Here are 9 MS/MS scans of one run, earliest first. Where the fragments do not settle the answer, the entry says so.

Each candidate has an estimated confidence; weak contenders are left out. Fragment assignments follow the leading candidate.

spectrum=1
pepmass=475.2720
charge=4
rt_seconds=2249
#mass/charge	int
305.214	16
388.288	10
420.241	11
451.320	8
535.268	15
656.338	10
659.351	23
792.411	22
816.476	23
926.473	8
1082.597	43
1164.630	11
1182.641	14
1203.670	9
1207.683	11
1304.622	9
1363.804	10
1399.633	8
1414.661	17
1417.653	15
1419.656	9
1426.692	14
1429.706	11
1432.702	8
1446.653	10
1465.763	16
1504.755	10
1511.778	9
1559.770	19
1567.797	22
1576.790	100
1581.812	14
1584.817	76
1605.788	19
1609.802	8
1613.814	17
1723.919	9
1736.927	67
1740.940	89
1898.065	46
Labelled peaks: no assignments
Candidates: no peptide assigned

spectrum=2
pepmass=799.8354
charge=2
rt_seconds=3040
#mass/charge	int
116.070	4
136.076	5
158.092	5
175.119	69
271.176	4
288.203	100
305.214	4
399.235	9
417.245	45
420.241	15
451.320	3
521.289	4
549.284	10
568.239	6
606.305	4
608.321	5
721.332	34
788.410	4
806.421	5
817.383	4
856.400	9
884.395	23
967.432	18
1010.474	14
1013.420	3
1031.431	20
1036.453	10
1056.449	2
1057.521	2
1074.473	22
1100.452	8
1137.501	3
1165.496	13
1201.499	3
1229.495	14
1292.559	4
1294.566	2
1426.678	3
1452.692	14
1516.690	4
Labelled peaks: 175.12 = y1; 288.20 = y2; 417.25 = y3; 568.24 = y4; 420.24 = b1; 549.28 = b2; 606.31 = b3; 721.33 = b4; 884.40 = b5; 1031.43 = b6; 158.09 = y1-NH3; 271.18 = y2-NH3; 399.24 = y3-H2O; 967.43 = b6-CH4SO; 1013.42 = b6-H2O; 521.29 = a2; 856.40 = a5; 136.08 = immonium Y; 305.21 = whole tag
Candidates:
1. (+304.21)-DEGDYM(+15.99)C(+47.98)ELR: fairly high
PTMs: a TMTpro tag on the N-terminus, oxidation on M6 and trioxidation on C7; Error: +0.1 ppm; Bonds covered: 9 of 9

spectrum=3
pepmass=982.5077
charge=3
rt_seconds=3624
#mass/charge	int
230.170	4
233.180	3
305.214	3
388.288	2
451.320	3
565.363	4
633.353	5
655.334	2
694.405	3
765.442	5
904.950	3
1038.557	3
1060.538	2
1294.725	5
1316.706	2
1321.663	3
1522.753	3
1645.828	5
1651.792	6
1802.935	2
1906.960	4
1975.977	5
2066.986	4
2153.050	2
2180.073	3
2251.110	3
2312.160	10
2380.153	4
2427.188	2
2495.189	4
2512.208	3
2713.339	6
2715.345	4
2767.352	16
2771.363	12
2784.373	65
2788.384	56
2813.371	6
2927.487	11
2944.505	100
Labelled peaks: 451.32 = y1; 565.36 = y2; 694.41 = y3; 765.44 = y4; 1038.56 = y6; 1522.75 = y10; 1651.79 = y11; 633.35 = b3; 1294.73 = b6; 1645.83 = b9; 904.95 = b10++; 2495.19 = b16; 305.21 = whole tag
Candidates:
1. (+304.21)-NVDK(+304.21)NDEAEYVC(+57.02)IAENK(+304.21) plus a sodium ion in place of a proton (+21.982 Da), site not determined: low

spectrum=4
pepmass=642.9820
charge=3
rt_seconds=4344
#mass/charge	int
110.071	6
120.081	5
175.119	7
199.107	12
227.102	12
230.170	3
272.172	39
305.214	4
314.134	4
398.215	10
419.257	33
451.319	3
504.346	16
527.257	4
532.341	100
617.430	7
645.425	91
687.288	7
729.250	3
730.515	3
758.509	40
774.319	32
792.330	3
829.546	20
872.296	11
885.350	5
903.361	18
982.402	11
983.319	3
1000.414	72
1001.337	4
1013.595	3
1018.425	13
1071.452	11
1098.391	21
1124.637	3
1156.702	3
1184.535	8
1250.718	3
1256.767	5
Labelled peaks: 175.12 = y1; 272.17 = y2; 872.30 = y7; 1001.34 = y8; 1098.39 = y9; 419.26 = b1; 532.34 = b2; 645.43 = b3; 758.51 = b4; 829.55 = b5; 398.22 = y4-H3PO4; 527.26 = y5-H3PO4; 687.29 = y6-H3PO4; 774.32 = y7-H3PO4; 903.36 = y8-H3PO4; 983.32 = y8-H2O; 1000.41 = y9-H3PO4; 1071.45 = y10-H3PO4; 1184.54 = y11-H3PO4; 504.35 = a2; 617.43 = a3; 730.52 = a4; 199.11 = internal PE-CO; 227.10 = internal PE; 314.13 = internal PES; 305.21 = whole tag
Candidates:
1. (+304.21)-NIILAPESC(+57.02)EGS(+79.97)PR: high
PTMs: a TMTpro tag on the N-terminus, carbamidomethylation on C9 and phosphorylation on S12; Error: -0.1 ppm; Bonds covered: 9 of 13

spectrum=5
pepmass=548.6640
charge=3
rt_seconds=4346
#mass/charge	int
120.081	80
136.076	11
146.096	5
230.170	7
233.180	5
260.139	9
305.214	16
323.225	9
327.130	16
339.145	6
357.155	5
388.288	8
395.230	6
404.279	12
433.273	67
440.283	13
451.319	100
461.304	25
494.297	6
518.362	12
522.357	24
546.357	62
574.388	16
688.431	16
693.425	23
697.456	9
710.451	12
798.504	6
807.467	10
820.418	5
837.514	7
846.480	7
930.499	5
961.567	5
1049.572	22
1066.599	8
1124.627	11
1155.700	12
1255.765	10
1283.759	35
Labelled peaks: 451.32 = y1; 697.46 = y3; 837.51 = y5; 433.27 = b1; 546.36 = b2; 693.43 = b3; 807.47 = b4; 846.48 = b5-H2O; 930.50 = b6-NH3; 518.36 = a2; 120.08 = immonium F; 305.21 = whole tag
Candidates:
1. (+304.21)-QIFNGT(-18.01)FVK(+304.21): low

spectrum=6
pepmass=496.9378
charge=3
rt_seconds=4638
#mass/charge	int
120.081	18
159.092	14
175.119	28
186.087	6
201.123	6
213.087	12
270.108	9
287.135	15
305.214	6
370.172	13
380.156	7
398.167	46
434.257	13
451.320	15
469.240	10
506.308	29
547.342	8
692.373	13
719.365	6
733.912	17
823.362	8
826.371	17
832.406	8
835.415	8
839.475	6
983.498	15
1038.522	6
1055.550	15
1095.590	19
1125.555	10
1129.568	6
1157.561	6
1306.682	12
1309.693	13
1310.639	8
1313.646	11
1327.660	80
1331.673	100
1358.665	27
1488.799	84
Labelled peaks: 175.12 = y1; 506.31 = y4; 692.37 = y6; 1055.55 = y9; 434.26 = b1; 547.34 = b2; 983.50 = b6; 826.37 = y7-NH3; 1038.52 = y9-NH3; 1488.80 = p; 120.08 = immonium F; 305.21 = whole tag
Candidates:
1. (+304.21)-ELVEADLFAR with a sodium ion in place of a proton (+21.982 Da); the site is not settled: fairly high

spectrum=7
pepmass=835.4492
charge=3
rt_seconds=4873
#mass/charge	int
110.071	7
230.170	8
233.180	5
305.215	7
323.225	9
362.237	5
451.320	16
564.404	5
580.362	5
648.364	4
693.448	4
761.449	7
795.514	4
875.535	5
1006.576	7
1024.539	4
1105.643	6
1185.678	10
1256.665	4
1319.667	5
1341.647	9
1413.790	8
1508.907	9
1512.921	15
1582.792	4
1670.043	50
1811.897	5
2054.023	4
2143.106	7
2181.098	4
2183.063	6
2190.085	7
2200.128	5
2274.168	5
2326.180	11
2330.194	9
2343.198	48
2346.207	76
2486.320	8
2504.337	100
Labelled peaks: no assignments
Candidates: none found

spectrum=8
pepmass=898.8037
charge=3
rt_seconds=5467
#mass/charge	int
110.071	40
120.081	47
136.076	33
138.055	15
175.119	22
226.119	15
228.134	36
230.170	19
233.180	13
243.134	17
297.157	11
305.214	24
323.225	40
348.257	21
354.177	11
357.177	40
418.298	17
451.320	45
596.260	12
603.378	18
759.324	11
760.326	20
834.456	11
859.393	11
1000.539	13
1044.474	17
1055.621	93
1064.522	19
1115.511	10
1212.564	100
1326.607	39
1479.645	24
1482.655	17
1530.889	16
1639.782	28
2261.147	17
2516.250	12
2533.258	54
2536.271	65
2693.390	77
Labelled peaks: 175.12 = y1; 1055.62 = y11; 2261.15 = y22; 834.46 = b5; 1639.78 = b12; 305.21 = whole tag
Candidates:
1. (+304.21)-ELSEALPETPMDPITGVGVVASR with a sodium ion in place of a proton (+21.982 Da) (unlocalised): very low
2. (+304.21)-LITQQHDRAQEQSDHALMLR: very low

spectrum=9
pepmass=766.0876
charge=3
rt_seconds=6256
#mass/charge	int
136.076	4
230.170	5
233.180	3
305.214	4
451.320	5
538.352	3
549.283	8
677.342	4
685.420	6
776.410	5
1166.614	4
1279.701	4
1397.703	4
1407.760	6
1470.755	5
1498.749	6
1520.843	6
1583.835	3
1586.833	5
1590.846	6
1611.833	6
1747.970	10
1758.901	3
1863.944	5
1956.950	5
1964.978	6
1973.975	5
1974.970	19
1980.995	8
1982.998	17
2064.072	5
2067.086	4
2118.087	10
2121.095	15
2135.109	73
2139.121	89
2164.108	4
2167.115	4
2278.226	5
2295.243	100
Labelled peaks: no assignments
Candidates: not identified

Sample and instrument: The sample was sourced from Rattus norvegicus. Conditions of this sample: material: hippocampus; time: aged (70 weeks old at start); tmt mix: ethanol gavage and water gavage rats; fraction: 19. Proteins were subjected to digestion with trypsin. Instrument | Q Exactive HF.